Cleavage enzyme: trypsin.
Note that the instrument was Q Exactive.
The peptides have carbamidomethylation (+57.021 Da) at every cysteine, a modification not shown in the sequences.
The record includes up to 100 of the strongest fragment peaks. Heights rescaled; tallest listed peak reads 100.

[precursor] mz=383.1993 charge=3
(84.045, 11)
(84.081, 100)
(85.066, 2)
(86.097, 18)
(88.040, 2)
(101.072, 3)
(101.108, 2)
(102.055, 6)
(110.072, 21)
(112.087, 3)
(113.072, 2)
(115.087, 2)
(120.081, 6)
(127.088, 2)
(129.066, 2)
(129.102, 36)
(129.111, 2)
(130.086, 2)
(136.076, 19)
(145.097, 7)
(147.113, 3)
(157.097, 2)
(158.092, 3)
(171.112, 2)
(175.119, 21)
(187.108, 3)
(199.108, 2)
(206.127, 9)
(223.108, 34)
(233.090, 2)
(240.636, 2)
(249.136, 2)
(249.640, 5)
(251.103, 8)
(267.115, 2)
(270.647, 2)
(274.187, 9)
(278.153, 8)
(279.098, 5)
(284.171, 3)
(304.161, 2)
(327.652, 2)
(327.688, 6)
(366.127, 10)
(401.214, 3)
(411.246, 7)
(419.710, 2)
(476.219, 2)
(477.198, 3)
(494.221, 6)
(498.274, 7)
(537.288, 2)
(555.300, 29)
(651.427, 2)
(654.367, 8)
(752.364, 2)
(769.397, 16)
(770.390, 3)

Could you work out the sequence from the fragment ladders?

Precursor record: m/z 383.1993 | charge 3+ | neutral mass 1146.576 Da.

y ladder, read from the C-terminal end, beginning with water plus a proton (19.018):
y1 175.119: +156.101 = R
y2 274.187: +99.068 = V
y3 411.246: +137.059 = H
y4 498.274: +87.028 = S
y5 555.300: +57.026 = G
y6 654.367: +99.067 = V
y7 769.397: +115.030 = D
Between the last y ion and the whole peptide (MH+): 378.19 = a stretch that the mass alone does not identify

The steps fix [378.19]DVGSHVR, where a mass stands for residues that they leave open.

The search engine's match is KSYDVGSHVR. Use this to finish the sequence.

The gap of 378.19 is KSY, calculated 378.190.
Calculated mass 1146.578 Da; observed 1146.576 Da.

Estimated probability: 99%
Fragment annotation:
  84.081 imm. K-NH3
  555.300 y5
  175.119 y1
  110.072 imm. H
  136.076 imm. Y
  769.397 y7
  366.127 int. SYD
  206.127 y3²⁺
  274.187 y2
  654.367 y6
  278.153 y5²⁺
  411.246 y3
  498.274 y4
  327.688 y6²⁺
  494.221 b4
  249.640 y4²⁺
  112.087 imm. R-NH3
  477.198 b4-NH3
  158.092 y1-NH3
  537.288 y5-H2O
  199.108 b2-NH3
  88.040 imm. D
  752.364 y7-NH3
  101.108 a1
  476.219 b4-H2O
  240.636 y4-H2O²⁺